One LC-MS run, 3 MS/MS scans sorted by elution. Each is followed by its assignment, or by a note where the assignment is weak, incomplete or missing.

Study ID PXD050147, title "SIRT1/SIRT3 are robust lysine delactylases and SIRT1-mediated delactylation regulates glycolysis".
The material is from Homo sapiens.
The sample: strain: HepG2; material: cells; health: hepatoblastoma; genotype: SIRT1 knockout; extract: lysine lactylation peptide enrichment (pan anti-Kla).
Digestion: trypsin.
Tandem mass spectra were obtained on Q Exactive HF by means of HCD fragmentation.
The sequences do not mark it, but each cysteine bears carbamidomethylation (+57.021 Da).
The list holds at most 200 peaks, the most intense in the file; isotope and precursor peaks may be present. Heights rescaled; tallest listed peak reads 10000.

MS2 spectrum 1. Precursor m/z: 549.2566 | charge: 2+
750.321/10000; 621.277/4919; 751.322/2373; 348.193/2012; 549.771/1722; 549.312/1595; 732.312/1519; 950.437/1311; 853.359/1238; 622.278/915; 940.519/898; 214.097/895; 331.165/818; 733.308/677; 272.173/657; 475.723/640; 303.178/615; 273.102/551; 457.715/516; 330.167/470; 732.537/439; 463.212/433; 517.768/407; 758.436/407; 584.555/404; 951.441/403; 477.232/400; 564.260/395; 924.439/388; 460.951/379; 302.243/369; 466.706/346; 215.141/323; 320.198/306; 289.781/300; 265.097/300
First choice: FK(lac)EGTCQR [75%]
Marked peaks: 303.178 (y2); 463.212 (y3); 564.260 (y4); 621.277 (y5); 750.321 (y6); 950.437 (y7); 475.723 (y7^2+); 348.193 (b2); 477.232 (b3); 732.312 (y6-H2O); 331.165 (b2-NH3); 320.198 (a2); 330.167 (internal K(lac)E); 622.278 (y5 iso1); 751.322 (y6 iso1); 951.441 (y7 iso1)

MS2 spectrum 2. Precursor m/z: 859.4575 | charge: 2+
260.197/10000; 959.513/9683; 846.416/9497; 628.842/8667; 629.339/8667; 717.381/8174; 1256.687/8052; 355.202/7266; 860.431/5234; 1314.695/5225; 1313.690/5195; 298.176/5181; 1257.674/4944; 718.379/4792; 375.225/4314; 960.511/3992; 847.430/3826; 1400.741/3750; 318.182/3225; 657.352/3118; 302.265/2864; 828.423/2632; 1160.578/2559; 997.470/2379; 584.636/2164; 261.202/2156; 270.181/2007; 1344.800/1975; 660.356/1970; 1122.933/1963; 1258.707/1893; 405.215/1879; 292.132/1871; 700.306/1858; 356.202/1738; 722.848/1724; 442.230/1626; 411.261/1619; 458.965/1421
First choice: IGFSGPK(lac)LEGGEVDLK [75%]
Marked peaks: 260.197 (y2); 375.225 (y3); 660.356 (y6); 717.381 (y7); 846.416 (y8); 959.513 (y9); 1256.687 (y11); 628.842 (y11^2+); 1313.690 (y12); 657.352 (y12^2+); 1400.741 (y13); 318.182 (b3); 405.215 (b4); 828.423 (y8-H2O); 270.181 (internal PK(lac)-CO); 292.132 (internal GFS); 298.176 (internal PK(lac)); 355.202 (internal GPK(lac)); 411.261 (internal PK(lac)L); 442.230 (internal SGPK(lac)); 261.202 (y2 iso1); 356.202 (internal GPK(lac) iso1); 629.339 (y11^2+ iso1); 718.379 (y7 iso1); 960.511 (y9 iso1); 1314.695 (y12 iso1)

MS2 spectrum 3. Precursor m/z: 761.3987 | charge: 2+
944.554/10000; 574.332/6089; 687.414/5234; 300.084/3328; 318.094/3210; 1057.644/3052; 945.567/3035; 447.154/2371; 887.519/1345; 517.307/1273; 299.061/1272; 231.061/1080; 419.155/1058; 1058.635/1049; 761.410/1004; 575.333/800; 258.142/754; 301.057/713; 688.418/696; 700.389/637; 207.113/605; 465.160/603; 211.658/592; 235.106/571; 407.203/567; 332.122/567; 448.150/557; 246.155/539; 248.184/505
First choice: DDSFLGK(lac)LGGTLAR [75%]
Marked peaks: 246.155 (y2); 517.307 (y5); 574.332 (y6); 687.414 (y7); 887.519 (y8); 944.554 (y9); 1057.644 (y10); 231.061 (b2); 318.094 (b3); 465.160 (b4); 300.084 (b3-H2O); 447.154 (b4-H2O); 207.113 (internal SF-CO); 235.106 (internal SF); 258.142 (internal GK(lac)); 575.333 (y6 iso1); 688.418 (y7 iso1)